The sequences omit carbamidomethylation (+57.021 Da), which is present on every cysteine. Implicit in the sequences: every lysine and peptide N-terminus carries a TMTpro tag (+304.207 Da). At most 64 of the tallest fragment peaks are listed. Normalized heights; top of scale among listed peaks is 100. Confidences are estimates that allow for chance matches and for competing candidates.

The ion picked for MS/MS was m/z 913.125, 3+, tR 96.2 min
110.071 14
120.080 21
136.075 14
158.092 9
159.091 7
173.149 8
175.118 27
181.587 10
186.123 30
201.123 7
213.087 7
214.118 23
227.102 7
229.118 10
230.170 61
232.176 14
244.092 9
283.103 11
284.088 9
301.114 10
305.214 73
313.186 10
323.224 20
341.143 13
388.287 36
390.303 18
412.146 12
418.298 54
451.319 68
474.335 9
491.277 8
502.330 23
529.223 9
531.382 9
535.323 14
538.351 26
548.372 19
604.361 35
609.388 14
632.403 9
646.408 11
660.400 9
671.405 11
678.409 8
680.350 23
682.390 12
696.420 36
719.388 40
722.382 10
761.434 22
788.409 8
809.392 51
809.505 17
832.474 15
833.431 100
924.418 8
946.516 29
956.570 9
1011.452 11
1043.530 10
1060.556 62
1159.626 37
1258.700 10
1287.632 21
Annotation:
- 120.080: imm. F
- 158.092: y(1)-NH3+
- 159.091: imm. W
- 175.118: y(1)+
- 305.214: whole tag
- 390.303: a(1)+
- 418.298: b(1)+
- 531.382: b(2)+
- 646.408: b(3)+
- 680.350: y(5)+
- 722.382: y(9)++
- 761.434: b(4)+
- 809.392: y(6)+
- 832.474: b(5)+
- 924.418: y(7)+
- 1011.452: y(8)+
Peptide: LLDDAM(+15.99)EADKSDEWFATR
Probability correct: 99%
Intensity explained: 27% | Bonds covered: 11 of 17 | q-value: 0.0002 | Protein: Glyoxalase domain-containing protein 4 (Glod4, Q9CPV4) | Residues: 274-291 | Organism: Mus musculus | Neutral mass: 2736.353 Da | Stretches of unproven order: M6-D9, W14-T17

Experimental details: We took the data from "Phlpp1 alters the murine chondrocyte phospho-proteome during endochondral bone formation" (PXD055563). Sample source (organism): Mus musculus. Sample conditions: material: chondrocytes; extract: total protein (unenriched); fraction: 09. The protease here was trypsin. The mass spectrometer was Orbitrap Fusion Lumos.